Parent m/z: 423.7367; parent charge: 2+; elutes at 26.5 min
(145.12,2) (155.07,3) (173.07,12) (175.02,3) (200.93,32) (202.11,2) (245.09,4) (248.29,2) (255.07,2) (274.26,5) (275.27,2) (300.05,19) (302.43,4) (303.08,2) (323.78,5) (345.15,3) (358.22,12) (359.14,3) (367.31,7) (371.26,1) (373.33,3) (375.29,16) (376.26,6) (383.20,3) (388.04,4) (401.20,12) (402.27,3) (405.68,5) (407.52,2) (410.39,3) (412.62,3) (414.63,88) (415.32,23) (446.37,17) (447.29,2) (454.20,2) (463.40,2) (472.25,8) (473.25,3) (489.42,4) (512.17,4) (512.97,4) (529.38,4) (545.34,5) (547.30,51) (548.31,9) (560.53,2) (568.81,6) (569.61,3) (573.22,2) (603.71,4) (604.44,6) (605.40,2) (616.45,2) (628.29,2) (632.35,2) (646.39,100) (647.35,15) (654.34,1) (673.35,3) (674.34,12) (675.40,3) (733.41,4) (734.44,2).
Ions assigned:
646.39	y6
414.63	precursor-H2O++
547.30	y5
200.93	b2
300.05	b3
446.37	y4
375.29	y3
647.35	y6 iso1
173.07	a2
401.20	b4
358.22	y3-NH3
548.31	y5 iso1
472.25	b5
376.26	y3 iso1
529.38	y5-H2O
402.27	b4 iso1
175.02	y1
383.20	b4-H2O
473.25	b5 iso1
359.14	y3-NH3 iso1
447.29	y4 iso1
Hits:
1) AEVTATVR (0.99)
Mods: none
Elemental formula: C35H63N11O13
Monoisotopic mass: 845.4607 Da
Error: -2.2 ppm
Protein: Intercellular adhesion molecule 1 (Tcam1, Q99NB3)
Species: Mus musculus

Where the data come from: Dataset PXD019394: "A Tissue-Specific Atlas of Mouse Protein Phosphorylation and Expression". The analysed material came from Mus musculus. Sample details: run type: fraction series; material: testis; extract: phosphopeptides, SCX-IMAC enrichment; fraction: 8. Peptides were produced with trypsin as the protease. Instrument: LTQ Orbitrap; fragmentation: CID. The fragment scans are low resolution (about ±0.5 m/z).